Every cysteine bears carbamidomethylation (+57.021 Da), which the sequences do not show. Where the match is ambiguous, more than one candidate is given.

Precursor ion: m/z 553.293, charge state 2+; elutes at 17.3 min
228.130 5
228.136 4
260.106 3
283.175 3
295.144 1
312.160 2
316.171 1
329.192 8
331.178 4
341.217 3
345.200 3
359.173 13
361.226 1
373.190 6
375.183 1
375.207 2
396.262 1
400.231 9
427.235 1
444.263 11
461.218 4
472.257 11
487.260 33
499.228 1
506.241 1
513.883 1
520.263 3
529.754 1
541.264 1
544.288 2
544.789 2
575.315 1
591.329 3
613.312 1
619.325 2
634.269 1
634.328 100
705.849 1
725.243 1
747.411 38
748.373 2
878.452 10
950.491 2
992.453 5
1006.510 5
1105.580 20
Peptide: VGAMIFSAPGR [99%]
PTMs: none
Elemental formula: C49H80N14O13S
Bonds covered: 7 of 10
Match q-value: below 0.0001
Species: Akkermansia muciniphila
Residues the ladder does not order: G2-A3, P9-R11
Annotated peaks: {"b(3)": 228.136, "internal-GAM": 260.106, "y(3)": 329.192, "a(4)": 331.178, "b(4)": 359.173, "internal-GAMI": 373.190, "y(4)": 400.231, "a(5)": 444.263, "b(5)": 472.257, "y(5)": 487.260, "parent-H2O++": 544.288, "parent-H2O++ isotope": 544.789, "a(6)": 591.329, "b(6)": 619.325, "y(6)": 634.328, "y(7)": 747.411, "y(8)": 878.452, "y(10)": 1006.510, "parent": 1105.580}

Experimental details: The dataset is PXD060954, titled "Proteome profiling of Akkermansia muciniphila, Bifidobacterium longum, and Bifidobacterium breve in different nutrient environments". Sample: Akkermansia muciniphila ATCC BAA-835. Enzymatic digestion was performed using trypsin. Measurements were performed with timsTOF Pro as the instrument.